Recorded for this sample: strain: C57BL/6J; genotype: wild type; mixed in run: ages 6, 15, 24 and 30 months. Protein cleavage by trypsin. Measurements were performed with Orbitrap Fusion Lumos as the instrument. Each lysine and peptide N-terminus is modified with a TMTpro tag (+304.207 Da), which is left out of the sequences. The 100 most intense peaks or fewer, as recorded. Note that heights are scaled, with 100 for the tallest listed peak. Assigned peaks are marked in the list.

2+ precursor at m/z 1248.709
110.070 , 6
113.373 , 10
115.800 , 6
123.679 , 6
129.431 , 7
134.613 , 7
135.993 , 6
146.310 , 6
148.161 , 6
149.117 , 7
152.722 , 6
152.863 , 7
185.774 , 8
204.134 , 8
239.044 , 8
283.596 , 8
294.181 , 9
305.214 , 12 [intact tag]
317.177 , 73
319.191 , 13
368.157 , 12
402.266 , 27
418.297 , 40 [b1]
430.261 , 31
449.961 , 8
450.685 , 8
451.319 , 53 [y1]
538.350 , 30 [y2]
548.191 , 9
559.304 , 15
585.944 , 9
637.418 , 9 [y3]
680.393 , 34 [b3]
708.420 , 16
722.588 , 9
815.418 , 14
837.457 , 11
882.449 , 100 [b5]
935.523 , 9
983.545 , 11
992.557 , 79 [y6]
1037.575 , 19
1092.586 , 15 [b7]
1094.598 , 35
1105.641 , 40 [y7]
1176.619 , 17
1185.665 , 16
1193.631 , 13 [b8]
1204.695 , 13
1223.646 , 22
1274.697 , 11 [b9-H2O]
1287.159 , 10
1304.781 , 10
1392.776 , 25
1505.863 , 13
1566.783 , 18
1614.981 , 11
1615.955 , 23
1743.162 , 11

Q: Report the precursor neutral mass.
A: 2495.403 Da, which is the difference m/z − 1.00728 multiplied by 2.

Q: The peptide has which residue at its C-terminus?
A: Lysine, symbol K.

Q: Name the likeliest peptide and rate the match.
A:
- LFDSDPITVVLPEEVSK | firm